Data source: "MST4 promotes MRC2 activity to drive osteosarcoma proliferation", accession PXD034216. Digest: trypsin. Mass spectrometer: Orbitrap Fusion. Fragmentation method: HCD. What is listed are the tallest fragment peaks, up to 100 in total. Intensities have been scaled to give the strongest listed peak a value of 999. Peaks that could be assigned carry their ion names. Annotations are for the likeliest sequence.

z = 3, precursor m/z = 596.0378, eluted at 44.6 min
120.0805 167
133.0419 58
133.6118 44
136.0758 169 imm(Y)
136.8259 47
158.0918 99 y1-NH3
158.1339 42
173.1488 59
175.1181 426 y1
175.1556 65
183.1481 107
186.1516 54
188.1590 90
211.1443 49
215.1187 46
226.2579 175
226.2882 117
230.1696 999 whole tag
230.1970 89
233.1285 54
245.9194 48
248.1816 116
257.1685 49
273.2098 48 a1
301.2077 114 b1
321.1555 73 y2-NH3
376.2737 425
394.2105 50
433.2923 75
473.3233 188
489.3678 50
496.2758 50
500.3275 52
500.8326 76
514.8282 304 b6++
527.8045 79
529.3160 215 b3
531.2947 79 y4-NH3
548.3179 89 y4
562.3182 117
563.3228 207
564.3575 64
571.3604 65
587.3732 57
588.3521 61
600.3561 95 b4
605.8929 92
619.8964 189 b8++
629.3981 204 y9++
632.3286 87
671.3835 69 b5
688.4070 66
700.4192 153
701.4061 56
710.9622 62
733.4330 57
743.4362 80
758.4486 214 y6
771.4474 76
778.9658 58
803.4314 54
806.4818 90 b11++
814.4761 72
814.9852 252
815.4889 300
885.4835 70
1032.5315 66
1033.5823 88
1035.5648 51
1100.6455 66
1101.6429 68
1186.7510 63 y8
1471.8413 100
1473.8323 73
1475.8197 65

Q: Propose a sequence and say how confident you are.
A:
#1 (tmt)-ALDAAK(tmt)PLPIYR (99%)

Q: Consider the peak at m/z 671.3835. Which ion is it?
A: m/z 671.3835 is identified as b5, representing the first 5 residues (ALDAA), charge 1+.